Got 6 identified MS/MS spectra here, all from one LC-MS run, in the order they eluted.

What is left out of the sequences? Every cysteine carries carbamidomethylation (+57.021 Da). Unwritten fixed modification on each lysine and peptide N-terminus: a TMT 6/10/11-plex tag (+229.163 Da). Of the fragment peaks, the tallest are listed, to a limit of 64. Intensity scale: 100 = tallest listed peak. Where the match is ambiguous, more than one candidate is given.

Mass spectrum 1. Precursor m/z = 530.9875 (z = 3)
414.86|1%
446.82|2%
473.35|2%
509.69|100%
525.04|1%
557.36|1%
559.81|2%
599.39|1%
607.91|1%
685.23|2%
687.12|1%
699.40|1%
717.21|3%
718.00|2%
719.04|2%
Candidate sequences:
1. M[Oxidation]TGKPEPK: 0.90
Fragment ions: 473.35: y2, 559.81: b6++

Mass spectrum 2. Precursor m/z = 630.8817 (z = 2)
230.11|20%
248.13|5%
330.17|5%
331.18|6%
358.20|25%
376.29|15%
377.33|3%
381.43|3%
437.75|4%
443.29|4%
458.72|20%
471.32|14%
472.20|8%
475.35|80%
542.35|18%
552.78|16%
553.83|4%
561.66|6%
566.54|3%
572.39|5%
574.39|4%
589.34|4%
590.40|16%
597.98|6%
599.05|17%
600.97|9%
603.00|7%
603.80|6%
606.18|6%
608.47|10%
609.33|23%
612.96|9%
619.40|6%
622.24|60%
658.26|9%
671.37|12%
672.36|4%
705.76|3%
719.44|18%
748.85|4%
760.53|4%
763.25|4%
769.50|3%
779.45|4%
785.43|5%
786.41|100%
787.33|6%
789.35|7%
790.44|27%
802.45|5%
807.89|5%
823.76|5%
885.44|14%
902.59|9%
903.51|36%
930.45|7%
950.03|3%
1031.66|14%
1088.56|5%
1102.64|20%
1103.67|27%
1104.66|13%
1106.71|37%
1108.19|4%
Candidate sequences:
1. QLAEDVK: 0.99
Fragment ions: 376.29: y1, 475.35: y2, 590.40: y3, 719.44: y4, 790.44: y5, 903.51: y6, 358.20: b1, 471.32: b2, 542.35: b3, 671.37: b4, 786.41: b5, 885.44: b6, 572.39: y3-H2O, 769.50: b5-NH3, 330.17: a1, 443.29: a2, 622.24: parent-H2O++, 377.33: y1 isotope, 672.36: b4 isotope, 787.33: b5 isotope

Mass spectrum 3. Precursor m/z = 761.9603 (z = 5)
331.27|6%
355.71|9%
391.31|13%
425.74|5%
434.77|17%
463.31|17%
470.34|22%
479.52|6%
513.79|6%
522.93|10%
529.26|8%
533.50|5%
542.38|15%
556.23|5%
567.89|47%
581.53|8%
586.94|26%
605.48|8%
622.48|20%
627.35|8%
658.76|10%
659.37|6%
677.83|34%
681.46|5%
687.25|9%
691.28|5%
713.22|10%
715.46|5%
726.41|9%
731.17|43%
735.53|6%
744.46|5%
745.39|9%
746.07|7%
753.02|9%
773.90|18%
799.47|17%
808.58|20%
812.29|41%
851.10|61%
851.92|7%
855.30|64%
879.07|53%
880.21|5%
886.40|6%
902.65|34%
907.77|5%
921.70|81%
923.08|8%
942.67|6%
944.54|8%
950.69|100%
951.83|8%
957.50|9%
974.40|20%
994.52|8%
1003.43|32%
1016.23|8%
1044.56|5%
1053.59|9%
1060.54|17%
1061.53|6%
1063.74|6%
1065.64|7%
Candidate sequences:
1. TPGAATASASGAAEDGACGCLPNPGTFEECHRK: 0.99
Fragment ions: 745.39: y10++, 851.10: y12++, 1016.23: y15++, 731.17: y16+++, 773.90: y18+++, 812.29: y19+++, 855.30: y20+++, 879.07: y21+++, 902.65: y22+++, 921.70: y23+++, 950.69: y24+++, 974.40: y25+++, 1003.43: y26+++, 1060.54: y28+++, 331.27: b1, 556.23: b4, 627.35: b5, 799.47: b7, 886.40: b8, 957.50: b9, 1044.56: b10, 808.58: b17++, 1053.59: b21++

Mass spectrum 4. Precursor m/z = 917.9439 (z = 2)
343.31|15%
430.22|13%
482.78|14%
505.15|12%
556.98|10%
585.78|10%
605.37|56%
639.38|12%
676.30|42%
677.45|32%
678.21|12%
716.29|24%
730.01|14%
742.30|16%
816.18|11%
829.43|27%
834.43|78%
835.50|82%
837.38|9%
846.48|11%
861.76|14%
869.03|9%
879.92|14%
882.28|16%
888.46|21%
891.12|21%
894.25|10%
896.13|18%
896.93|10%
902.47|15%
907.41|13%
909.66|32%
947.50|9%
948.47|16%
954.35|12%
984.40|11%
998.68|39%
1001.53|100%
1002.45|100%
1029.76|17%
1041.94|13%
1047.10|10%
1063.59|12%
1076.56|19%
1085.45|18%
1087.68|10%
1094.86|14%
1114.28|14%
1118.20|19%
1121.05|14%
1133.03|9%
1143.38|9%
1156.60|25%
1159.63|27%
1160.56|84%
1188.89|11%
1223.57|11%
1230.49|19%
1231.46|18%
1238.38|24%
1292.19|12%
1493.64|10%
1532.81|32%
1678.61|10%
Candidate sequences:
1. LFDNDLPDGWEER: 0.90
Fragment ions: 676.30: y5, 888.46: y7, 1001.53: y8, 1230.49: y10, 343.31: b1, 605.37: b3, 834.43: b5, 947.50: b6, 1159.63: b8, 1231.46: y10 isotope

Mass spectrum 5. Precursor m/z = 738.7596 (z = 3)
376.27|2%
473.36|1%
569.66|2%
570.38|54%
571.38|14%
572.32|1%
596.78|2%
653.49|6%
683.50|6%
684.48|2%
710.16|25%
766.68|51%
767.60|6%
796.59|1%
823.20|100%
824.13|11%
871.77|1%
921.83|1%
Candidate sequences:
1. CCILTEEGLLLIPPK: 0.90
Fragment ions: 376.27: y1, 473.36: y2, 570.38: y3, 683.50: y4, 796.59: y5, 653.49: b9++, 710.16: b10++, 766.68: b11++, 823.20: b12++, 571.38: y3 isotope, 684.48: y4 isotope

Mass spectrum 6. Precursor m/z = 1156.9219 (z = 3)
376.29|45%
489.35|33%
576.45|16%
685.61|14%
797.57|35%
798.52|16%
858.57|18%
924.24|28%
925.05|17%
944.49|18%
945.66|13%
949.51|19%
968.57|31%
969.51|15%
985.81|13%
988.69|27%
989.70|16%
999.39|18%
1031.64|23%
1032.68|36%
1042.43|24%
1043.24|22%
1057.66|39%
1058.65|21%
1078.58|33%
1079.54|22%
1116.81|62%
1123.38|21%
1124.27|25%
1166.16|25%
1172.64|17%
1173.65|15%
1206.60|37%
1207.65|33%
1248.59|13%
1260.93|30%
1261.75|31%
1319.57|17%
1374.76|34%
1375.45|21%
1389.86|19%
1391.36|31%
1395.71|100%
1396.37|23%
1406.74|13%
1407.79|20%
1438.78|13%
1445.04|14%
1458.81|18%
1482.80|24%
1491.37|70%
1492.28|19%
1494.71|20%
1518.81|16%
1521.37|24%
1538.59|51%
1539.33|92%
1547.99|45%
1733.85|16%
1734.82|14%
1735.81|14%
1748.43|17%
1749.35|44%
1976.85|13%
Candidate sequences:
1. VVAGQIFLDSEESELESSIQEEEDSLK: 0.99
Fragment ions: 376.29: y1, 489.35: y2, 576.45: y3, 949.51: y6, 1078.58: y7, 1206.60: y8, 1319.57: y9, 1406.74: y10, 1521.37: y25++, 797.57: b6, 944.49: b7, 1057.66: b8, 1172.64: b9, 1733.85: b14, 988.69: b16++, 1260.93: b21++, 1389.86: b23++, 858.57: b14-H2O++, 924.24: b15++ or y14-H2O++, 798.52: b6 isotope, 945.66: b7 isotope, 1058.65: b8 isotope, 1079.54: y7 isotope, 1173.65: b9 isotope, 1207.65: y8 isotope, 1734.82: b14 isotope

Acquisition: The sample comes from Homo sapiens. The sample: fraction: 17. The enzyme used for digestion was trypsin. Spectra were recorded on Orbitrap Fusion Lumos using CID fragmentation. Fragment tolerance: 0.5 m/z.